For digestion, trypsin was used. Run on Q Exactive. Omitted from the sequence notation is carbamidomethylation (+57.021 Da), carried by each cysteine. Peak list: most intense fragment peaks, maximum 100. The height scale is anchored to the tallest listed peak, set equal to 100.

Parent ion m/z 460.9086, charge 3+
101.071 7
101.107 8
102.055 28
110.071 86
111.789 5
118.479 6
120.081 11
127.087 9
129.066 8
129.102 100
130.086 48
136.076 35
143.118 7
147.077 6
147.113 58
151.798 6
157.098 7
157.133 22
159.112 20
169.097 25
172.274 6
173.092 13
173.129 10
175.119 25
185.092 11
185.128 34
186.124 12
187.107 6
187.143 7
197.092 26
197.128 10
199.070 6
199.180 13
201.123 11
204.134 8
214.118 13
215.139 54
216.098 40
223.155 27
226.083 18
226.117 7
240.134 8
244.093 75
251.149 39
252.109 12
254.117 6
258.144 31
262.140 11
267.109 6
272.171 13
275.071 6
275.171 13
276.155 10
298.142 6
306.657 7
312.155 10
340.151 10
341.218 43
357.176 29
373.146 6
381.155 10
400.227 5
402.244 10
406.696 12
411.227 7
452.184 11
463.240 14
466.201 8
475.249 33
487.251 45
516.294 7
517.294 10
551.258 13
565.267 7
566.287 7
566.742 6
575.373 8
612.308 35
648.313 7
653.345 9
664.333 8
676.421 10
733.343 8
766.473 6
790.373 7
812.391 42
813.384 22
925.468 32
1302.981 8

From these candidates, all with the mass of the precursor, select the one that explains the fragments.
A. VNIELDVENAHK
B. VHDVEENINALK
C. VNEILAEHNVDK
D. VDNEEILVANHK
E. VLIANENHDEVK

C, i.e. VNEILAEHNVDK. The number of matched b and y ions is 6 for A, 2 for B, 10 for C, 2 for D and 1 for E.

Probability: 0.99
Peak annotations: 129.102 = y1-18, 110.071 = H immonium, 147.113 = y1, 130.086 = y1-17, 812.391 = y7, 612.308 = y5, 475.249 = y4, 925.468 = y8, 357.176 = int. NEI, 102.055 = E immonium, 197.092 = b2-17, 463.240 = y8^2, 214.118 = b2, 406.696 = y7^2, 186.124 = a2, 262.140 = y2, 452.184 = int. AEHN, 101.107 = K immonium, 466.201 = int. HNVD, 306.657 = y5^2, 298.142 = y5-17^2